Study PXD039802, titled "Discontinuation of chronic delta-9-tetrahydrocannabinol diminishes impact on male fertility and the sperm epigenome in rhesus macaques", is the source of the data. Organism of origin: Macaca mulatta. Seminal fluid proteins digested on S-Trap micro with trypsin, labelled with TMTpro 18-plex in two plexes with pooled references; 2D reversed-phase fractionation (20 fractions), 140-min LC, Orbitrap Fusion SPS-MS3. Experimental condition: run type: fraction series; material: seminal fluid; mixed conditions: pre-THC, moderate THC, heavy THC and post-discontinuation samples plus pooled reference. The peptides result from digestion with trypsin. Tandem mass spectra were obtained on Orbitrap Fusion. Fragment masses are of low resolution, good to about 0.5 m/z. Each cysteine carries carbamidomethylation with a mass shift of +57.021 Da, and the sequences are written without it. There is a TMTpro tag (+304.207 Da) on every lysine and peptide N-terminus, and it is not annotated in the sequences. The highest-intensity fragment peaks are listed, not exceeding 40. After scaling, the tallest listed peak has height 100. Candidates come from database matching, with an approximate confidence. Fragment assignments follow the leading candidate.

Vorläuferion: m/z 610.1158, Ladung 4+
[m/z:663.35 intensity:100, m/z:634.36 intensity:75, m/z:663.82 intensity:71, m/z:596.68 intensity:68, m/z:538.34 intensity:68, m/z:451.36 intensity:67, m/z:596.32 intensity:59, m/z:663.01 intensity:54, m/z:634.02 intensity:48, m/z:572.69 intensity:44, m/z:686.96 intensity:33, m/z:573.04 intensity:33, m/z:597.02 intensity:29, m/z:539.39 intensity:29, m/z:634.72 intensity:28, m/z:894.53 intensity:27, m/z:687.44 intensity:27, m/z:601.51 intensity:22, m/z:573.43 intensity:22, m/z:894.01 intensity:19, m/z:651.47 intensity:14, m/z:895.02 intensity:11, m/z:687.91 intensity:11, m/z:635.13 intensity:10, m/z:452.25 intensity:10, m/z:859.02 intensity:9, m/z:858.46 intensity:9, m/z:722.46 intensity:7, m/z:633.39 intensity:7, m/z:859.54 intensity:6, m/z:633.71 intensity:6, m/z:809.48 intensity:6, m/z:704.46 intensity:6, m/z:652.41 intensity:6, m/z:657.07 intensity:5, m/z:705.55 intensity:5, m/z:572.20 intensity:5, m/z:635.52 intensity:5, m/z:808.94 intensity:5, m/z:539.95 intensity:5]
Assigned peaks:
y1 +K: 451.36
y2 +S: 538.34
y3 +L: 651.47
y4 +A: 722.46
b6(2+): 686.96
b8(2+) +PF: 808.94
b9(2+) +V: 858.46
b10(2+) +A: 894.01
y3-H2O: 633.39
y4-H2O: 704.46
y1+i: 452.25
y2+i: 539.39
y3+i: 652.41
Likeliest peptide: LEMDKFPFVALSK
Conf.: 99%
Chemical formula: C96[13C]21H188N18[15N]6O28S
Precursor error: +2.8 ppm
Bond coverage: 6 of 12
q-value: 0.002
Protein: Alkaline phosphatase (ALPL, A0A1D5R5B1)
Location: 87-99
Species: Macaca mulatta
Observed mass: 2436.434 Da
Order not shown by the fragments: L1-F6, P7-F8